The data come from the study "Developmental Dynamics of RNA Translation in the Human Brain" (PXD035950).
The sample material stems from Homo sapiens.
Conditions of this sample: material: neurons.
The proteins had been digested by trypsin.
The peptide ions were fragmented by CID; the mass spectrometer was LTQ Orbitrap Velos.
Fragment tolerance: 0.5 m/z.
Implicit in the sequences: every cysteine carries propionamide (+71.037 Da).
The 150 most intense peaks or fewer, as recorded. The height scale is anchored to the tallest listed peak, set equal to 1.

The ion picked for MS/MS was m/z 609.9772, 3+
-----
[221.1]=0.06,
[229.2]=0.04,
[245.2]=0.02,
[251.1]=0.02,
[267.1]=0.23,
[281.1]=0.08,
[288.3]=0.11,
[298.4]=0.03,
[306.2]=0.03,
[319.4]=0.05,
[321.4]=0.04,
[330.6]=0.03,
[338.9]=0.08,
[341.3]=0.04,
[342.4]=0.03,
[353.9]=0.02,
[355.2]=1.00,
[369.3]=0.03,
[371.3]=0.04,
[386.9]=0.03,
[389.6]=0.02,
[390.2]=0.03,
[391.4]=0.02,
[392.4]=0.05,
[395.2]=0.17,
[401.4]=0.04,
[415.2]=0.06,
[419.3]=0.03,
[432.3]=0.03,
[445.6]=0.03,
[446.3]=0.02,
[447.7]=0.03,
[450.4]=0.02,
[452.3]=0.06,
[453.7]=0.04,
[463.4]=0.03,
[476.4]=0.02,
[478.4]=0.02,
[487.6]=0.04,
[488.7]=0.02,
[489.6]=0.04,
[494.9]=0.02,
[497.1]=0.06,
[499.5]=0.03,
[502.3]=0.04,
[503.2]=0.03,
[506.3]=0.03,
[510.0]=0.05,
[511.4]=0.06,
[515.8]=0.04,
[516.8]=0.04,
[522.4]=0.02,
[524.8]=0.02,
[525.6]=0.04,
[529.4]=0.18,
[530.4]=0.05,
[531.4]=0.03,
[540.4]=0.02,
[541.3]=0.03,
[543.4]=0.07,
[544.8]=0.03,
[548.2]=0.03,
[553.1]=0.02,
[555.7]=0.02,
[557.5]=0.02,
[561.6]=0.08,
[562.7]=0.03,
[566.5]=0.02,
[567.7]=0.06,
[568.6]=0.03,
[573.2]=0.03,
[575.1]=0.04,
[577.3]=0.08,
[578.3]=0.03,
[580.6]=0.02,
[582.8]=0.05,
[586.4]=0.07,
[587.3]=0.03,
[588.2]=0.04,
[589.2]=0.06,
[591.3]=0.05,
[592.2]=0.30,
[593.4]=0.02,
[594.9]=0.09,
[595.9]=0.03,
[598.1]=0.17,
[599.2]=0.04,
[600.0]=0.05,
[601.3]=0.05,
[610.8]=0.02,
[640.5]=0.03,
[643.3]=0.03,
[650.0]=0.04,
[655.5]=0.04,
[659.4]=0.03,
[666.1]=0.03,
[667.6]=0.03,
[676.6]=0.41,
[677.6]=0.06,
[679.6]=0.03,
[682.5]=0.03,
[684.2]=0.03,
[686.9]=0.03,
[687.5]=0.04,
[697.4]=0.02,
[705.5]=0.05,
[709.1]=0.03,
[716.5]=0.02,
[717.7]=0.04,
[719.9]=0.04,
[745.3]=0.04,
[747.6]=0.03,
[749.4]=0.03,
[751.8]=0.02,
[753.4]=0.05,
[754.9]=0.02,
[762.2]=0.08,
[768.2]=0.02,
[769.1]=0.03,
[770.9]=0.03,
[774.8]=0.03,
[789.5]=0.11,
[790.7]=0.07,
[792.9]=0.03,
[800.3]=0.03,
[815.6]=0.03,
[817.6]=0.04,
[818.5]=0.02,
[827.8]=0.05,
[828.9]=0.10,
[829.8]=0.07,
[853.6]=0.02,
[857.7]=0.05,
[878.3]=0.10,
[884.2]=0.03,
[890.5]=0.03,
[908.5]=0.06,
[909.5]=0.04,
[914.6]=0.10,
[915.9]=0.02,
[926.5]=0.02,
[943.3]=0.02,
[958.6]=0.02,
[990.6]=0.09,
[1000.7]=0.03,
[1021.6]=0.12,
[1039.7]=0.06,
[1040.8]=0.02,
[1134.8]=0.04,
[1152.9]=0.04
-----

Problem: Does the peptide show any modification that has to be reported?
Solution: Yep: oxidation on M11.

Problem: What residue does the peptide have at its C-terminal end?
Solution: Arginine, written R.

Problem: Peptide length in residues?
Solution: It has 15 residues.

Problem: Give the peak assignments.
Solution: 288.3 y2; 401.4 y3; 529.4 y4; 676.6 y5; 789.5 y6; 395.2 y6²⁺; 1021.6 b9-H2O; 530.4 y4 13C; 677.6 y5 13C; 790.7 y6 13C

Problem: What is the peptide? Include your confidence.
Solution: EDSYKDSTLIM[Oxidation]QLLR
P(correct): 0.99

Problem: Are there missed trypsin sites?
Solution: Uncut after K5; total 1.

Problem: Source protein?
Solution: 14-3-3 protein eta (YWHAH, Q04917), residues 213 to 227 (shared; other genes: 3).

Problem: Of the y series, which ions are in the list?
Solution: y2, y3, y4, y5 and y6.

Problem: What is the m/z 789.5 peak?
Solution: The peak at m/z 789.5 belongs to y6, i.e. the last 6 residues (IMQLLR), charge 1+.